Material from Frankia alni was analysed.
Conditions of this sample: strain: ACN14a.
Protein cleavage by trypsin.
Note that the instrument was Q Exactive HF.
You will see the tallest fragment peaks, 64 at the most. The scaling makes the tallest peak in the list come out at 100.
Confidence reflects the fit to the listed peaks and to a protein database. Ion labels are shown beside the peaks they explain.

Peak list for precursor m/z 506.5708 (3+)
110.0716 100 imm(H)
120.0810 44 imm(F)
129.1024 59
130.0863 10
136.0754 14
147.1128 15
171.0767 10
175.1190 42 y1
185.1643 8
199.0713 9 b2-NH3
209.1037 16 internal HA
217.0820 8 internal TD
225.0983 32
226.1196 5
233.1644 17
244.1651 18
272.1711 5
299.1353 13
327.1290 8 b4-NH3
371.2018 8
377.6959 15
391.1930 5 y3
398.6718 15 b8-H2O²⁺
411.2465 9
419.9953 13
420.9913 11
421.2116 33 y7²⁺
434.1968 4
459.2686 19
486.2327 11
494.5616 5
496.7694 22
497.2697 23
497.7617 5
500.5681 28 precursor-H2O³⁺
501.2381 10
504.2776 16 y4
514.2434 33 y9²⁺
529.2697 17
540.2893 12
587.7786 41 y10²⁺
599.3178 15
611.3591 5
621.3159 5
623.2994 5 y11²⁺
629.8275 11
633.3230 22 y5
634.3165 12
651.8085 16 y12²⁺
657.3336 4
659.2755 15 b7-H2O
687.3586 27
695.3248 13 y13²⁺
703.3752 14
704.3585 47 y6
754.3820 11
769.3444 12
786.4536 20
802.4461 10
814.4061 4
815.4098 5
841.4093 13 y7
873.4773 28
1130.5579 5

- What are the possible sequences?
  {"QSGAFGEHAELTDR": "near certain, 99%"}

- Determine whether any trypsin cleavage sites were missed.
  Zero.

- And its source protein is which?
  Large ribosomal subunit assembly factor BipA (typA, Q0RCR8), residues 30 to 43.

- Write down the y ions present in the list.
  y1, y3, y4, y5, y6, y7, y9, y10, y11, y12 and y13.